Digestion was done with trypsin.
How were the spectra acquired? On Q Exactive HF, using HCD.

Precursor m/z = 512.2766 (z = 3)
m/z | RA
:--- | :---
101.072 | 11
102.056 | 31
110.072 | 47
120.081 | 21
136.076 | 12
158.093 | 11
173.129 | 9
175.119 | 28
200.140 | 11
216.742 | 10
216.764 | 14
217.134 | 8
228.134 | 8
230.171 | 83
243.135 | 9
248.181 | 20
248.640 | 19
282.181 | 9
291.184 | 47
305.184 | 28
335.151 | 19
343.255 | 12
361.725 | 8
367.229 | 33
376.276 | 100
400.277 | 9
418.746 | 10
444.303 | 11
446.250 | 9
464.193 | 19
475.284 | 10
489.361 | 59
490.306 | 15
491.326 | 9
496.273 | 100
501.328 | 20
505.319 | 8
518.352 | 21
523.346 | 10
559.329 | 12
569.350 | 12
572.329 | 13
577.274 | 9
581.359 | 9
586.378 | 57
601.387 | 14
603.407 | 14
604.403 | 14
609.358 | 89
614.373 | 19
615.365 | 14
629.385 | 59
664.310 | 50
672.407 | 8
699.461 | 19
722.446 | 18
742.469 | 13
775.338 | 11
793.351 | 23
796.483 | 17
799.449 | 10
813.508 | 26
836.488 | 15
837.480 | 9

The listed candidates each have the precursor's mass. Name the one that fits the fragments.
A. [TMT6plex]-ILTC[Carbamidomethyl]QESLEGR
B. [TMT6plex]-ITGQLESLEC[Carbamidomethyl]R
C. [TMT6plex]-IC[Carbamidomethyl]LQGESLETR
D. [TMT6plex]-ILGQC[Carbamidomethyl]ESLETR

Answer: B ([TMT6plex]-ITGQLESLEC[Carbamidomethyl]R). Ion types: b and y; matched: 2 for A, 11 for B, 2 for C and 2 for D.

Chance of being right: 0.99
Fragment assignments:
175.119,y1
335.151,y2
464.193,y3
577.274,y4
664.310,y5
793.351,y6
343.255,b1
444.303,b2
501.328,b3
629.385,b4
742.469,b5
158.093,y1-17
775.338,y6-18
601.387,a4
101.072,imm(Q)
102.056,imm(E)
230.171,tag ion